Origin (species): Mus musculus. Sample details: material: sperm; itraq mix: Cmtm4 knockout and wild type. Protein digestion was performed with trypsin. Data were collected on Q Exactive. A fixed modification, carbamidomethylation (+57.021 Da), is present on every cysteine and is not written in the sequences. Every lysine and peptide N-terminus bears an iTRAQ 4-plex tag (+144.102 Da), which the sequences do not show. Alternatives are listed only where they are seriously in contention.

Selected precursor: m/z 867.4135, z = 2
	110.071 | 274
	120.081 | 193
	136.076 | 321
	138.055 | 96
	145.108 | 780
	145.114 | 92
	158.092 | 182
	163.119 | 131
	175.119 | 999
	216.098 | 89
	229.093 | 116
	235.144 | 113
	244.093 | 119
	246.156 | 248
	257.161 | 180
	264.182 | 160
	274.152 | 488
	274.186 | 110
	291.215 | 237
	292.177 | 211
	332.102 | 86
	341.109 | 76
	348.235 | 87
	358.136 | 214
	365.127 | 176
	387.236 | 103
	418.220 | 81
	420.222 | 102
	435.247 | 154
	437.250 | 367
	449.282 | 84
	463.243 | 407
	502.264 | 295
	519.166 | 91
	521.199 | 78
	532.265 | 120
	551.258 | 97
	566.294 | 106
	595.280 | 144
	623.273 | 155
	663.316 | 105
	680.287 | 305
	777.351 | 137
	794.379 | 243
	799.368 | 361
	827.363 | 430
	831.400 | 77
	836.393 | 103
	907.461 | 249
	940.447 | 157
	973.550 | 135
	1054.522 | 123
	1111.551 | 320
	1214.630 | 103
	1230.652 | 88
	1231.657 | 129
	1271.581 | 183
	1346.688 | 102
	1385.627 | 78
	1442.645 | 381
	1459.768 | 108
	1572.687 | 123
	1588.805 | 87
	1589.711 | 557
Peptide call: FGNCGFINNEYVR
How sure: 99%
PTMs: only the fixed ones
Chemical formula: C74[13C]3H112N21[15N]O22S
Cleavages seen: 11 of 12
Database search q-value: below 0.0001
Species: Mus musculus
Measured neutral mass: 1732.812 Da
Order not fixed by the main ion series: none
What each peak is:
ion	m/z
Imm-F	120.081
Imm-Y	136.076
intact tag	145.108
y1-NH3	158.092
y1	175.119
internal-NE-CO	216.098
internal-NN	229.093
internal-NE	244.093
y2-NH3	257.161
a1	264.182
y2	274.186
b1	292.177
internal-GNC	332.102
internal-NNE	358.136
internal-CGF	365.127
y3-NH3	420.222
a3	435.247
y3	437.250
b3	463.243
internal-NNEY	521.199
y4	566.294
a4	595.280
b4	623.273
y5-NH3	663.316
b5	680.287
y6-NH3	777.351
y6	794.379
a6	799.368
b6	827.363
y7	907.461
b7	940.447
y8	1054.522
y9	1111.551
y10	1271.581
y11	1385.627
y12	1442.645